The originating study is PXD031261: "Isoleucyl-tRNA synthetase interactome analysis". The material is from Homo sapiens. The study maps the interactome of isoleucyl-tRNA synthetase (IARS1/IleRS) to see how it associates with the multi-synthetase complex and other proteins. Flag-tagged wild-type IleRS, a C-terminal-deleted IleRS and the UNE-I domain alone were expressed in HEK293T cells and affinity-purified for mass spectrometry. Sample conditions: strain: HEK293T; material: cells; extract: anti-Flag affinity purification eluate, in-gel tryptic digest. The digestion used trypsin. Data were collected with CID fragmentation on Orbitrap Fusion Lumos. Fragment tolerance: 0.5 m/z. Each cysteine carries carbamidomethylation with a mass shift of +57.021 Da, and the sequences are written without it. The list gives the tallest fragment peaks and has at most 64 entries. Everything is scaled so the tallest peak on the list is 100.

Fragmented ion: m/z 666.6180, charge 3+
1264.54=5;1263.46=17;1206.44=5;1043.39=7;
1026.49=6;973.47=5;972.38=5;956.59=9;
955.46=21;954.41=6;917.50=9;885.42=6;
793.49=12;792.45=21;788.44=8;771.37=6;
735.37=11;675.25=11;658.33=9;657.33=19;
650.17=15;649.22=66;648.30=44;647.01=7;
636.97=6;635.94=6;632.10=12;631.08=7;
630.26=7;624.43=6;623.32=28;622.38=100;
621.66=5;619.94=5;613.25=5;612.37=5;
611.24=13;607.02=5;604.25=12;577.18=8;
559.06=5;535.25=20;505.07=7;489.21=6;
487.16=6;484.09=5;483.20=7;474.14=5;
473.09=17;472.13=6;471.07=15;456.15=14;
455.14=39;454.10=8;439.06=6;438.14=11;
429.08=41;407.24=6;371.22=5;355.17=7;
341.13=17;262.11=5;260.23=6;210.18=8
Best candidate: FGDYQCNSAM(diox)GISQM(ox)LK [0.90]
PTMs: dioxidation on M10 and oxidation on M15; Theoretical neutral mass: 1996.8329 Da; Intensity explained: 46%; Bonds covered: 12 of 16; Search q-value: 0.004; Protein: Arginine--tRNA ligase, cytoplasmic (RARS1, P54136); Taxon: Homo sapiens; Precursor neutral mass: 1996.832 Da; Residues the ladder does not order: F1-Y4, L16-K17
What each peak is: 260.23 = y2+; 407.24 = y3+; 455.14 = a4+; 483.20 = b4+; 535.25 = y4+; 611.24 = b5+; 612.37 = b5+ M+1; 622.38 = y5+; 623.32 = y5+ M+1; 632.10 = b11++; 735.37 = y6+; 771.37 = b6+; 792.45 = y7+; 793.49 = y7+ M+1; 885.42 = b7+; 917.50 = b16-H2O++ or y16-NH3++; 954.41 = b8-H2O+; 955.46 = y8+; 956.59 = y8+ M+1; 972.38 = b8+; 1026.49 = y9+; 1043.39 = b9+; 1206.44 = b10+; 1263.46 = b11+; 1264.54 = b11+ M+1